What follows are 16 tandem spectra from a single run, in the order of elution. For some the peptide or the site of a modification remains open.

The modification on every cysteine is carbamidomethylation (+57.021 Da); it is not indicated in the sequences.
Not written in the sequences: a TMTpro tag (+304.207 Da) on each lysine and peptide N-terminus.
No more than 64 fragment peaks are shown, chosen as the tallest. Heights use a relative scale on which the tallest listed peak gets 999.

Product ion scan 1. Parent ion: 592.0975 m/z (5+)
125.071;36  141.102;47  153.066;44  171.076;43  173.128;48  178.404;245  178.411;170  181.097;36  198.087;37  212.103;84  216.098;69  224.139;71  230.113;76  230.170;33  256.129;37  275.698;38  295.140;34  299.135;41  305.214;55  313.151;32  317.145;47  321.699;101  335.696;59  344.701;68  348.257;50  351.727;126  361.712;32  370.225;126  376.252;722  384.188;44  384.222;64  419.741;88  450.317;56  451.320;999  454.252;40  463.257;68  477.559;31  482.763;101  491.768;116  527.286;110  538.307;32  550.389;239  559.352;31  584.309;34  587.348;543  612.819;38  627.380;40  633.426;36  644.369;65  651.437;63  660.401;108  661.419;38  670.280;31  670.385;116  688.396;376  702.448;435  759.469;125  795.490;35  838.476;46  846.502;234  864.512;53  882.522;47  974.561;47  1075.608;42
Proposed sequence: unassigned

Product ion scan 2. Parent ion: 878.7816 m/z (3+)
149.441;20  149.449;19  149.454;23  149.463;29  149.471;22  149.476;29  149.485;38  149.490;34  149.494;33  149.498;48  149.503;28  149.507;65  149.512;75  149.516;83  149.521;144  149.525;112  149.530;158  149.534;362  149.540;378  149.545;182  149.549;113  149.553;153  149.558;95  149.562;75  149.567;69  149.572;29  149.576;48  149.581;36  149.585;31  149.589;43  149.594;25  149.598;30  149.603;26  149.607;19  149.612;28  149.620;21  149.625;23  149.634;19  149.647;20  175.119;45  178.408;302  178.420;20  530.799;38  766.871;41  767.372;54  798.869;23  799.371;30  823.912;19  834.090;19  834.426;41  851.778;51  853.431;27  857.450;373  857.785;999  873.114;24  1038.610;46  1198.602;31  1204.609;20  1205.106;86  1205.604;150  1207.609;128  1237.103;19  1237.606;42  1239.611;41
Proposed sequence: unidentified

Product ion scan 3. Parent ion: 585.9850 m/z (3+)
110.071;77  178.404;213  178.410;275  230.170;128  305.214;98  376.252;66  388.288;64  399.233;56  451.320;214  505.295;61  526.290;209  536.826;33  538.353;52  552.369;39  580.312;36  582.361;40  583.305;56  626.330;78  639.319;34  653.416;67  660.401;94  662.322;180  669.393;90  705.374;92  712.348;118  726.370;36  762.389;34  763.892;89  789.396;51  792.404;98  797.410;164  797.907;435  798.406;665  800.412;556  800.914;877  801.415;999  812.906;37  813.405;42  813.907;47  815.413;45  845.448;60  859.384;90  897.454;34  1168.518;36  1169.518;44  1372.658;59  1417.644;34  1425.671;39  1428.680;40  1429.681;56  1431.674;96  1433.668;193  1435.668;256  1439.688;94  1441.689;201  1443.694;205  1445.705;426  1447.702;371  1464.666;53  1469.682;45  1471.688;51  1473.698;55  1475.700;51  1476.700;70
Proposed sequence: none found

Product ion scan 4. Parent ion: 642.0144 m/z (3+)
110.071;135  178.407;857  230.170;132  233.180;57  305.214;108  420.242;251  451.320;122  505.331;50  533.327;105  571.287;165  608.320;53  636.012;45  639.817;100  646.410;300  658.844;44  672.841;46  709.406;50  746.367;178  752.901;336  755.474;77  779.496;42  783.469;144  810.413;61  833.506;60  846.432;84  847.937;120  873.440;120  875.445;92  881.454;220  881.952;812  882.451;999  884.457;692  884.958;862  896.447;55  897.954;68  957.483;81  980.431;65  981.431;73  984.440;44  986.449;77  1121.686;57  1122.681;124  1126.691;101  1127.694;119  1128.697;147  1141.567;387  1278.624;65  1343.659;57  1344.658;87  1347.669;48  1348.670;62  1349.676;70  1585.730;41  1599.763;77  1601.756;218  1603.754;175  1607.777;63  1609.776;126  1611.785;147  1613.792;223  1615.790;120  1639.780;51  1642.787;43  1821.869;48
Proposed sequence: DLLHPSPEEEK with a sodium ion in place of a proton (+21.982 Da); the site is not settled
Confidence in the match: 0.90
Ion assignments: 451.320: y1, 709.406: y3, 957.483: y5, 1141.567: y7, 571.287: y7^2, 1278.624: y8, 639.817: y8^2, 752.901: y10^2, 420.242: b1, 533.327: b2, 646.410: b3, 783.469: b4, 608.320: b8^2, 672.841: b9^2, 505.331: a2, 755.474: a4, 636.012: precursor-H2O^3, 110.071: H immonium, 305.214: tag ion

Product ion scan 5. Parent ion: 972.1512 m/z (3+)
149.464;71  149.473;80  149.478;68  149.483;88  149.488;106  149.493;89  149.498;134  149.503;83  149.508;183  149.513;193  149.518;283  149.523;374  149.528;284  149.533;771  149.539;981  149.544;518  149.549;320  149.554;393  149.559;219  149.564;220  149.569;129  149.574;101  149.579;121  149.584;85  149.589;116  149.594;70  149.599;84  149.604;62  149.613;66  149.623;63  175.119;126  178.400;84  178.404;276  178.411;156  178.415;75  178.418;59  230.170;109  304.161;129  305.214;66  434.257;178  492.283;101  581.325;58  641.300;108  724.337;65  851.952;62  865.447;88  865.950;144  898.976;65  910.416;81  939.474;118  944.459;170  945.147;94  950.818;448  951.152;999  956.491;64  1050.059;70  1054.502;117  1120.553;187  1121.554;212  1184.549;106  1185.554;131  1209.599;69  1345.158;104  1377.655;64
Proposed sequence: EFGSVDDENKPIWM(ox)HAEER picked at isotope +1
Confidence in the match: 0.85
Alternatives: none of these (prob. 0.15)
Mods: oxidation on M14
Ion assignments: 175.119: y1, 304.161: y2, 641.300: y5, 1184.549: y9, 865.950: y11^2, 434.257: b1, 581.325: b2, 939.474: b6, 1054.502: b7, 865.447: b10^2, 724.337: y6-CH4SO, 910.416: y7-CH4SO, 1120.553: y9-CH4SO, 305.214: tag ion, 1121.554: y9-CH4SO iso1, 1185.554: y9 iso1

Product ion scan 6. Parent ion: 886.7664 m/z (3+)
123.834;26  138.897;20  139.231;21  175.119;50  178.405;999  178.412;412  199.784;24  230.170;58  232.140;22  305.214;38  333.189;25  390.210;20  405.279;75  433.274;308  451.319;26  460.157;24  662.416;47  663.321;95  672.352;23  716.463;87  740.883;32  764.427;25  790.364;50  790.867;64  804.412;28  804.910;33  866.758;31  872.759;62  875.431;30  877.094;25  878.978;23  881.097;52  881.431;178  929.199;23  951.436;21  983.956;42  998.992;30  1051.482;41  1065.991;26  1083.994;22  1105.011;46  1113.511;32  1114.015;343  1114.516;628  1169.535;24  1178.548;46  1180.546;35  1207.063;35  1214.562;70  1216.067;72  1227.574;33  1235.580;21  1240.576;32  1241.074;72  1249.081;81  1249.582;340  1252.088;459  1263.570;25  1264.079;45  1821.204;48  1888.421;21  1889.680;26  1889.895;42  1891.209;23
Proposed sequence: QPYAVSELAGHQTSAESWGTGR and a sodium ion in place of a proton (+21.982 Da), position not fixed by the fragments
Confidence in the match: 0.40
Alternatives: none of these (prob. 0.60)
Ion assignments: 175.119: y1, 232.140: y2, 333.189: y3, 390.210: y4, 663.321: y6, 1051.482: y10, 1113.511: y21^2, 433.274: b1, 764.427: b4, 804.412: b12^2, 405.279: a1, 881.097: precursor-NH3^3, 305.214: tag ion, 804.910: b12^2 iso1

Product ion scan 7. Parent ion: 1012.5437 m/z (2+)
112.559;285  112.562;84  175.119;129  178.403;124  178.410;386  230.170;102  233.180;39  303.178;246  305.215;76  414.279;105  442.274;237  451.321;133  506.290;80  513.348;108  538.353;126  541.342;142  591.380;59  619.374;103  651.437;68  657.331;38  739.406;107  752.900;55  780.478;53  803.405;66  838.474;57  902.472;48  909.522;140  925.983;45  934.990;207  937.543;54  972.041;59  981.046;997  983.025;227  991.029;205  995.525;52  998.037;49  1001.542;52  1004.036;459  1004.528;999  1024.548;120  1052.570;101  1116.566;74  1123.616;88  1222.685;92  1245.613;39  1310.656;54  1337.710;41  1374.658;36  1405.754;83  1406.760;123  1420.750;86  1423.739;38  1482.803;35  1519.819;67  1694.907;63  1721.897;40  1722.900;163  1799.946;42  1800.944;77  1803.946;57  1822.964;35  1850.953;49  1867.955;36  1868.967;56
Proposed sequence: NSQSSSVSYLESK
Confidence in the match: 0.35
Alternatives: SELVANNVTLPAGEQR and a sodium ion in place of a proton (+21.982 Da), position not fixed by the fragments (prob. 0.10); none of these (prob. 0.55)
The fragments do not clearly separate these candidates.
Ion assignments, assuming the first: 451.321: y1, 538.353: y2, 780.478: y4, 506.290: b2, 1004.036: precursor-NH3^2, 305.215: tag ion

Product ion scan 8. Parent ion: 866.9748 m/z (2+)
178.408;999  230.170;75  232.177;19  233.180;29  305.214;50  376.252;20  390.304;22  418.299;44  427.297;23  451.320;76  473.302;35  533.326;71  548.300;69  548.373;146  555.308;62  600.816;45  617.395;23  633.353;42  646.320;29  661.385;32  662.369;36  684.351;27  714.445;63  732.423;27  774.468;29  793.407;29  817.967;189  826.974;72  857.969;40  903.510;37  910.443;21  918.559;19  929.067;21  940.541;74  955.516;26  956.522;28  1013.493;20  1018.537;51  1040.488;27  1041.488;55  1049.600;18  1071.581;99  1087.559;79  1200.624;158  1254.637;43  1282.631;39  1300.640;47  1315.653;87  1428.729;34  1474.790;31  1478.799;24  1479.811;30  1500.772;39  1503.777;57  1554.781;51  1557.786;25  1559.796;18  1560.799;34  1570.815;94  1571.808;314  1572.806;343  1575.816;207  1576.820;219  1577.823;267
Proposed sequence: IDEMPEAAVK, carrying a sodium ion in place of a proton (+21.982 Da) at an undetermined site
Confidence in the match: 0.90
Ion assignments: 451.320: y1, 940.541: y6, 1071.581: y7, 1200.624: y8, 600.816: y8^2, 1315.653: y9, 418.299: b1, 533.326: b2, 662.369: b3, 793.407: b4, 1041.488: b6, 1282.631: b9, 390.304: a1, 1013.493: a6, 1254.637: a9, 857.969: precursor-H2O^2, 305.214: tag ion

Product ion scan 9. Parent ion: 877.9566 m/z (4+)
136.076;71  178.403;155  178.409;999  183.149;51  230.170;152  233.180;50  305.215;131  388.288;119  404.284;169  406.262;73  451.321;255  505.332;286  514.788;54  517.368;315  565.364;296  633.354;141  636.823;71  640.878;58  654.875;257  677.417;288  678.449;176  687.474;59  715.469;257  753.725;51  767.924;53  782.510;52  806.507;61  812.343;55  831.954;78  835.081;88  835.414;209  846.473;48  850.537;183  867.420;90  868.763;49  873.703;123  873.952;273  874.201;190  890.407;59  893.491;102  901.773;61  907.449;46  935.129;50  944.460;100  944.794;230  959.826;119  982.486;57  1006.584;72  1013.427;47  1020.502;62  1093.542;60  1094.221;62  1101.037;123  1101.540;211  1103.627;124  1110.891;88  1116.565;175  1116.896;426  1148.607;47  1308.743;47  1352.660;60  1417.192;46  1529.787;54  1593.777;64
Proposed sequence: VNDNKEPEQIAFQDEDEAQLNK with a sodium ion in place of a proton (+21.982 Da) (unlocalised)
Confidence in the match: 0.90
Ion assignments: 451.321: y1, 565.364: y2, 678.449: y3, 806.507: y4, 1006.584: y6, 636.823: y8^2, 867.420: y12^2, 1101.037: y16^2, 404.284: b1, 633.354: b3, 1308.743: b6, 654.875: b6^2, 767.924: b8^2, 831.954: b9^2, 873.703: precursor-NH3^4, 305.215: tag ion, 873.952: precursor-NH3^4 iso1, 874.201: precursor-NH3^4 iso2, 1101.540: y16^2 iso1

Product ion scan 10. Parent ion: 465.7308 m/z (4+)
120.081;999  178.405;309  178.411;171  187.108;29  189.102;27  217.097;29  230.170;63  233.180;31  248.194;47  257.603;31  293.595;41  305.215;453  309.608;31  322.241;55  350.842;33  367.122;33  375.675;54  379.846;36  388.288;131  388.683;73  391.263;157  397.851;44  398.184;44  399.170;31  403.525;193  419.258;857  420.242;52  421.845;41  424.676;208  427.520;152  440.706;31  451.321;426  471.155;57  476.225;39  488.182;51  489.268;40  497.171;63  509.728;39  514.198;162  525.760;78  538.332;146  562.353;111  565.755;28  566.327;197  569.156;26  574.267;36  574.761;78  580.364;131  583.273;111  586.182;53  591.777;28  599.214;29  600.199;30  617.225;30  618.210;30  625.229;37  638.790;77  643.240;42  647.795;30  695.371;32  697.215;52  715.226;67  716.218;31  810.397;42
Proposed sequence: not identified

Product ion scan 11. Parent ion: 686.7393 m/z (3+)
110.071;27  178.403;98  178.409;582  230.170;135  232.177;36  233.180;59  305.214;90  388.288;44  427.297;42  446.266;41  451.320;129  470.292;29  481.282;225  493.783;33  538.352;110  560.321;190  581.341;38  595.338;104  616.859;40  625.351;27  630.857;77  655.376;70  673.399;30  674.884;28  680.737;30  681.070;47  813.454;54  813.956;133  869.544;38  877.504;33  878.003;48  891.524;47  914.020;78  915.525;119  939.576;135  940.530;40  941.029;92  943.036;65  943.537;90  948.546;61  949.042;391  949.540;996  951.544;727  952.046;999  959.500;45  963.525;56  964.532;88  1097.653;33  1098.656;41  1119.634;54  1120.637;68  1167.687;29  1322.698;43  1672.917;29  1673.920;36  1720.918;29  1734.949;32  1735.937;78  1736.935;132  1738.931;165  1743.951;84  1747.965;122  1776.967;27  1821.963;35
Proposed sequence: KSDVEAIFSK with a sodium ion in place of a proton (+21.982 Da); the site is not settled
Confidence in the match: 0.40
Alternatives: none of these (prob. 0.60)
Ion assignments: 451.320: y1, 538.352: y2, 869.544: y5, 1119.634: y7, 560.321: y7^2, 939.576: b3, 470.292: b3^2, 595.338: b5^2, 630.857: b6^2, 680.737: precursor-H2O^3, 681.070: precursor-NH3^3, 305.214: tag ion, 1120.637: y7 iso1

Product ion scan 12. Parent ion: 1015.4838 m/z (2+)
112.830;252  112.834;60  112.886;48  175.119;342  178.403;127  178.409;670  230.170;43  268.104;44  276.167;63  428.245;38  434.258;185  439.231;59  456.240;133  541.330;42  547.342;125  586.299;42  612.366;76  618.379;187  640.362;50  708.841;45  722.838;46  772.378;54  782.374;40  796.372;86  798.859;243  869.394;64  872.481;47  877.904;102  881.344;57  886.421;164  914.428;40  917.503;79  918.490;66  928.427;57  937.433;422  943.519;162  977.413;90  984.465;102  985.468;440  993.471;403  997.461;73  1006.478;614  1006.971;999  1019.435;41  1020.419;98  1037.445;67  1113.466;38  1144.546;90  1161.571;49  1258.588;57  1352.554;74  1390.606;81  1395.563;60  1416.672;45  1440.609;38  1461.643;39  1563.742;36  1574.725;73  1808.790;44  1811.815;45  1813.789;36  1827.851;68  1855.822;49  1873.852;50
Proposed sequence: ELAPYDENWFYTR with a sodium ion in place of a proton (+21.982 Da) (unlocalised)
Confidence in the match: 0.90
Ion assignments: 175.119: y1, 276.167: y2, 439.231: y3, 586.299: y4, 772.378: y5, 886.421: y6, 1390.606: y10, 1461.643: y11, 1574.725: y12, 456.240: b1, 640.362: b3, 1144.546: b7, 1258.588: b8, 869.394: y6-NH3, 997.461: y7-H2O, 1113.466: y8-NH3, 428.245: a1, 541.330: a2, 612.366: a3, 1006.478: precursor-H2O^2, 1006.971: precursor-NH3^2

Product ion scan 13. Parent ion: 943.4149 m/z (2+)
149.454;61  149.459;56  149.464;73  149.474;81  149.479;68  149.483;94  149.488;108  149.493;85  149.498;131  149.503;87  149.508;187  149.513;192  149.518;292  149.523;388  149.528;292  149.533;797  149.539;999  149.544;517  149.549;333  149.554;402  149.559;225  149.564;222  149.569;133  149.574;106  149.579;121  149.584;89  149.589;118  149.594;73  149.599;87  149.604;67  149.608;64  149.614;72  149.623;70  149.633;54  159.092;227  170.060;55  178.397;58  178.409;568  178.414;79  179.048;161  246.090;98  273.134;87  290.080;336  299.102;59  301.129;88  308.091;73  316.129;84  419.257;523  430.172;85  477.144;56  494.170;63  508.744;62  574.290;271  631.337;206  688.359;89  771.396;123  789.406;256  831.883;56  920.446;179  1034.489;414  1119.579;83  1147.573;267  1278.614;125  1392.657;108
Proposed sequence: NPDGTMNLMNWEC
Confidence in the match: 0.99
Mods: only the fixed ones
Ion assignments: 179.048: y1, 308.091: y2, 494.170: y3, 419.257: b1, 631.337: b3, 688.359: b4, 789.406: b5, 920.446: b6, 1034.489: b7, 1147.573: b8, 1278.614: b9, 1392.657: b10, 290.080: y2-H2O, 771.396: b5-H2O, 1119.579: a8, 430.172: internal-NWE, 159.092: W immonium

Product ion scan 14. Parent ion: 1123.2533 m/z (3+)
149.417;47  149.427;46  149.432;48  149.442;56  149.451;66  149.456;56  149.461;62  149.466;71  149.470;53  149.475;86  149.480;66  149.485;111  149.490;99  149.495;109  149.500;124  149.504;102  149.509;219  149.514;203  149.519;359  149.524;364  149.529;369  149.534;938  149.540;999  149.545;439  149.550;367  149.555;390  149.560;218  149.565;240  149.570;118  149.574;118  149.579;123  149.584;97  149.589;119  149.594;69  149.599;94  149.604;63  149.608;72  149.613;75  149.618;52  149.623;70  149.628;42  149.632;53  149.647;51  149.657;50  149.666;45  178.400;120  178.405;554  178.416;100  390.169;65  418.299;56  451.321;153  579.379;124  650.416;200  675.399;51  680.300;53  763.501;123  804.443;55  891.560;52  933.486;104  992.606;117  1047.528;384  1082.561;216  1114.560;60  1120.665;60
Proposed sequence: LEQEENPGNDNVTIM(ox)ELQTQLAQK picked at isotope +1
Confidence in the match: 0.65
Alternatives: LEQEENP(ox)GNDNVTIMELQTQLAQK picked at isotope +1 (prob. 0.20)
Positional isomers that this scan does not fully resolve.
Ion assignments, assuming the first: 451.321: y1, 579.379: y2, 650.416: y3, 763.501: y4, 891.560: y5, 992.606: y6, 1120.665: y7, 418.299: b1, 675.399: b3, 804.443: b4, 933.486: b5, 1047.528: b6

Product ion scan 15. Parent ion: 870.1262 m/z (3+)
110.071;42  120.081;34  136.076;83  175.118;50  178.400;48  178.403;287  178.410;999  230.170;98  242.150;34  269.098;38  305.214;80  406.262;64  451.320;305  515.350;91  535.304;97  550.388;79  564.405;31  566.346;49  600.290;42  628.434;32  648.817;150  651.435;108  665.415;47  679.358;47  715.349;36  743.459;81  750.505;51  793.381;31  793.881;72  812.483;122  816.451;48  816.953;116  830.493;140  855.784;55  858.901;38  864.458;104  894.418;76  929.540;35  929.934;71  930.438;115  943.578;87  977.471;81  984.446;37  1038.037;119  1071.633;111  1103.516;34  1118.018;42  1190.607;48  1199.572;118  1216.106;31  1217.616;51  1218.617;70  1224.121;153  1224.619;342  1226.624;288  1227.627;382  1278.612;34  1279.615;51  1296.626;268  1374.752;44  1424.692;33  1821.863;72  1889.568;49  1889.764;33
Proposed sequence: TEPTEDSGISLEMAAVTVK + a sodium ion in place of a proton (+21.982 Da) (site open)
Confidence in the match: 0.40
Alternatives: none of these (prob. 0.60)
Ion assignments: 451.320: y1, 550.388: y2, 651.435: y3, 750.505: y4, 1374.752: y10, 816.451: y13^2, 406.262: b1, 535.304: b2, 977.471: b6, 1103.516: b8-H2O, 864.458: precursor-NH3^3, 305.214: tag ion

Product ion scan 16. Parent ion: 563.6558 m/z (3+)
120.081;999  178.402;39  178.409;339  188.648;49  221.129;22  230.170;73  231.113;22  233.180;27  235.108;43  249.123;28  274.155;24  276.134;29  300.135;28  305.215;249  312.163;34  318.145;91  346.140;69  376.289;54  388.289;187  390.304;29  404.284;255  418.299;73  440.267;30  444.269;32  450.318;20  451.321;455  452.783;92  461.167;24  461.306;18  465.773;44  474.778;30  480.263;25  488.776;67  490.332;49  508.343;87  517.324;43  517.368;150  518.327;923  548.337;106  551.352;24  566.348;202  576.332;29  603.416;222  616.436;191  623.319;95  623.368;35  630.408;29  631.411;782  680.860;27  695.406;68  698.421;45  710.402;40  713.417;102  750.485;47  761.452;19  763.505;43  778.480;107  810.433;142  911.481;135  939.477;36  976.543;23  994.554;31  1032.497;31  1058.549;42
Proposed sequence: VNLFTD(-h2o)FDK
Confidence in the match: 0.85
Alternatives: none of these (prob. 0.15)
Mods: dehydration on D6
Ion assignments: 451.321: y1, 566.348: y2, 713.417: y3, 810.433: y4, 911.481: y5, 1058.549: y6, 404.284: b1, 518.327: b2, 631.411: b3, 778.480: b4, 976.543: b6, 548.337: y2-H2O, 695.406: y3-H2O, 761.452: b4-NH3, 376.289: a1, 490.332: a2, 603.416: a3, 750.485: a4, 221.129: internal-FT-CO, 231.113: internal-FT-H2O, 249.123: internal-FT, 346.140: internal-FTD(-h2o), 461.167: internal-TD(-h2o)FD, 120.081: F immonium, 305.215: tag ion

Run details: Taxonomy: Homo sapiens. Digestion protease: trypsin. Spectra were recorded on Orbitrap Fusion Lumos using HCD fragmentation.